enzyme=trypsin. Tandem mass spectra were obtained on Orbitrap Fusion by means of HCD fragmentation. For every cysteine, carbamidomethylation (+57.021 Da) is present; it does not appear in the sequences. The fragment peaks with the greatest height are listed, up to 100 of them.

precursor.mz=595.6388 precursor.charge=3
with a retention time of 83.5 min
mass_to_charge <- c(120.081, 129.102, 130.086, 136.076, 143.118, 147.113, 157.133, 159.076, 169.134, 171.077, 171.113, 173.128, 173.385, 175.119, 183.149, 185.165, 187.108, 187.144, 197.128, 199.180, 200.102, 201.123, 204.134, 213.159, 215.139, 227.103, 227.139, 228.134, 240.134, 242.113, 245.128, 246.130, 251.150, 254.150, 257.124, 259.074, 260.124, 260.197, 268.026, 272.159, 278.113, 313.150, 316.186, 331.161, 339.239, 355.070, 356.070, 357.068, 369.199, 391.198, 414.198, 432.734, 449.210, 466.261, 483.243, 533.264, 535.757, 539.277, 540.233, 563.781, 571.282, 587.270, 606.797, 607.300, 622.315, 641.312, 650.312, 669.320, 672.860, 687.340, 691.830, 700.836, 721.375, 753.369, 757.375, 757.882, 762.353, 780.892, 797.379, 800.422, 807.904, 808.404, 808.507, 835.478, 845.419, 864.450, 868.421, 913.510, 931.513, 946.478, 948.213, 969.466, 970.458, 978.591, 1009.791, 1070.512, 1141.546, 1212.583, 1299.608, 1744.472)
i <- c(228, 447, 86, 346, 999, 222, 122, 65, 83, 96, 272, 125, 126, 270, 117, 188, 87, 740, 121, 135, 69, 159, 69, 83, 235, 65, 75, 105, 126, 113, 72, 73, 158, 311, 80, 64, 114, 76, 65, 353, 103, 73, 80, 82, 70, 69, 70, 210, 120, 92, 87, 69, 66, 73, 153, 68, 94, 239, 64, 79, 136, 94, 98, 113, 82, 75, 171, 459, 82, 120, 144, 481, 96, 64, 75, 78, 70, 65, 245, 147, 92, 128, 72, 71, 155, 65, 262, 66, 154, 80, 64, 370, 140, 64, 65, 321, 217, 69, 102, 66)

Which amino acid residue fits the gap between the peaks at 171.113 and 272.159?
Subtraction gives 101.046, which matches the residue mass of threonine (T) (101.048).

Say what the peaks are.
143.118	a(2)
187.144	int(IT-CO)
700.836	y(13) 2+
669.320	y(5)
969.466	y(8)
272.159	b(3)
1070.512	y(9)
254.150	b(3)-H2O
171.113	b(2)
175.119	y(1)
868.421	y(7)
797.379	y(6)
215.139	int(IT)
1141.546	y(10)
650.312	y(12) 2+
483.243	y(4)
691.830	y(13)-H2O 2+
571.282	y(10) 2+
808.404	y(15) 2+ isotope
197.128	int(IT-H2O)
369.199	y(3)
260.124	int(TSA)
607.300	y(11) 2+ isotope
242.113	int(TSA-H2O)
1299.608	y(12)
606.797	y(11) 2+
535.757	y(9) 2+
807.904	y(15) 2+
331.161	int(TSAA)
316.186	int(TIT)
757.882	y(14) 2+ isotope
641.312	y(12)-H2O 2+
757.375	y(14) 2+
1212.583	y(11)
200.102	int(AQ)
159.076	int(SA)
864.450	y(16) 2+

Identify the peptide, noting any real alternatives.
GITITSAATTAQWNGHR 99%